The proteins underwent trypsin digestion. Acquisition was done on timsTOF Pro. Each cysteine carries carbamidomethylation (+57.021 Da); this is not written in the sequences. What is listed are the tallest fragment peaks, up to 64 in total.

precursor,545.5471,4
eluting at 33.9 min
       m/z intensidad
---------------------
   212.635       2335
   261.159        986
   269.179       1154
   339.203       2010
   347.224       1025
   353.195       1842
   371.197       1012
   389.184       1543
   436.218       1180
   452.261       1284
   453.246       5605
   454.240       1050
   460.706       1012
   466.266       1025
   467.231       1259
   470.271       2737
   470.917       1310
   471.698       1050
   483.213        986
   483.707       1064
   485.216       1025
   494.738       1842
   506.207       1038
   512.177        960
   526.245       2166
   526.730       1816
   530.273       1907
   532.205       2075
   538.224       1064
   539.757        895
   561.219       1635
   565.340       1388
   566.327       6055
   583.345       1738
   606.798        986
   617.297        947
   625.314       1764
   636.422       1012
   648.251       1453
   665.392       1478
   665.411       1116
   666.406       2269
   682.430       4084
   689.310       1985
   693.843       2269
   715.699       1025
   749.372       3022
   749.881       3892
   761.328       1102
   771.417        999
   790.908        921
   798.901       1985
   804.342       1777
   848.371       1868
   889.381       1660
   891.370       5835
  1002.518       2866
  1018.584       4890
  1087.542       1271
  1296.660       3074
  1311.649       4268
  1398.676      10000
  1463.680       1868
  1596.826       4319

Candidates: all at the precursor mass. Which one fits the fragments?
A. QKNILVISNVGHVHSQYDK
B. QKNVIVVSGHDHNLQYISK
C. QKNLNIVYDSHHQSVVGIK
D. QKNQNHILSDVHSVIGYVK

B, QKNVIVVSGHDHNLQYISK. b and y ions that find a matching peak: 2 for A, 12 for B, 1 for C and 2 for D.

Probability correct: 99%
Assigned peaks:
ion	m/z
y12	1398.676
b5-NH3	566.327
b4-NH3	453.246
y14	1596.826
y11	1311.649
b6	682.430
b12-H2O	1296.660
y13²⁺	749.372
y8	1002.518
b4	470.271
y14²⁺	798.901
b3-H2O	353.195
b5	583.345
b6-NH3	665.392
b5-H2O	565.340
b4-H2O	452.261
y3	347.224
b3	371.197
b14²⁺	771.417